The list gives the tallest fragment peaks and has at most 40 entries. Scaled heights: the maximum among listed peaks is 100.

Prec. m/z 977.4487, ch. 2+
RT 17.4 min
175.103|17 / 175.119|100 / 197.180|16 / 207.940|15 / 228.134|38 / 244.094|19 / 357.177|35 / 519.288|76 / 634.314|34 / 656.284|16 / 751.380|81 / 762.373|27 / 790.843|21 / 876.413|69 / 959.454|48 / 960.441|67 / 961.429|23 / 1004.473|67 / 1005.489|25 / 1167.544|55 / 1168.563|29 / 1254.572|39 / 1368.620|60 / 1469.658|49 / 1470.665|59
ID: INEQTNSYQNQDGSSLR (prob. 99%)
Calculated mass: 1952.8824 Da
Intensity explained: 69%
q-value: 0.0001
Stretches of unproven order: I1-N2, G13-L16
Fragment annotation: 175.119 (y1+), 519.288 (y5+), 634.314 (y6+), 762.373 (y7+), 876.413 (y8+), 1004.473 (y9+), 1167.544 (y10+), 1254.572 (y11+), 1368.620 (y12+), 1469.658 (y13+), 228.134 (b2+), 357.177 (b3+), 790.843 (y14-NH3++), 244.094 (internal NE), 1470.665 (y13+ iso1)

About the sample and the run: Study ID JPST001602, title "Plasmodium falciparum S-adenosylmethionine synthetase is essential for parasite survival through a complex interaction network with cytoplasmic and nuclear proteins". Sample conditions: organism: Plasmodium falciparum; strain: NF54; extract: streptavidin pull-down of biotinylated proteins; method: nanoLC-MS/MS Orbitrap Exploris 480 DDA positive mode. The protein sample was treated with trypsin for digestion. Precursor fragmentation: HCD.